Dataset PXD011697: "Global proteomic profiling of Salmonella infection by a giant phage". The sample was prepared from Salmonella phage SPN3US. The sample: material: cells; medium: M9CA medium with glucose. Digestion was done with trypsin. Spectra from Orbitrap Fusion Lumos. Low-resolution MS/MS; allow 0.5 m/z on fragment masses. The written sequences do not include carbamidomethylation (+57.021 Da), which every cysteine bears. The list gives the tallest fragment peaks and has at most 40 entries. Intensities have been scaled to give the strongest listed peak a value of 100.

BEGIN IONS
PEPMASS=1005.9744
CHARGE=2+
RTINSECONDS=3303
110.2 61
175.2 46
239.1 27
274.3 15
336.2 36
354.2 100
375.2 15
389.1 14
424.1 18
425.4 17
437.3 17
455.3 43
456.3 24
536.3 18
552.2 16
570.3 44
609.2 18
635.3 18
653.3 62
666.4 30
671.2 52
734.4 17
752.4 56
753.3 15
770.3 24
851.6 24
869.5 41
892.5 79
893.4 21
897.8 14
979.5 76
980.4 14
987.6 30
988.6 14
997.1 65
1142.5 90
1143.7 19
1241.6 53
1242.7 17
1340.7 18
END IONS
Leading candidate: SEHTDTVVYSPEGALSYR 99%
Monoisotopic mass: 2009.9330 Da | Precursor mass error: +0.6 ppm | Matched intensity: 84% | Bond coverage: 12 of 17 | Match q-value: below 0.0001 | Order not shown by the fragments: S1-H3, P11-E12, A14-L15, S16-Y17
Fragment assignments: 175.2: y1; 425.4: y3; 609.2: y5; 666.4: y6; 892.5: y8; 979.5: y9; 1142.5: y10; 1241.6: y11; 1340.7: y12; 354.2: b3; 455.3: b4; 570.3: b5; 671.2: b6; 770.3: b7; 869.5: b8; 336.2: b3-H2O; 437.3: b4-H2O; 552.2: b5-H2O; 653.3: b6-H2O; 752.4: b7-H2O; 851.6: b8-H2O; 997.1: precursor-H2O++; 110.2: H immonium; 753.3: b7-H2O iso1; 893.4: y8 iso1; 980.4: y9 iso1; 1143.7: y10 iso1; 1242.7: y11 iso1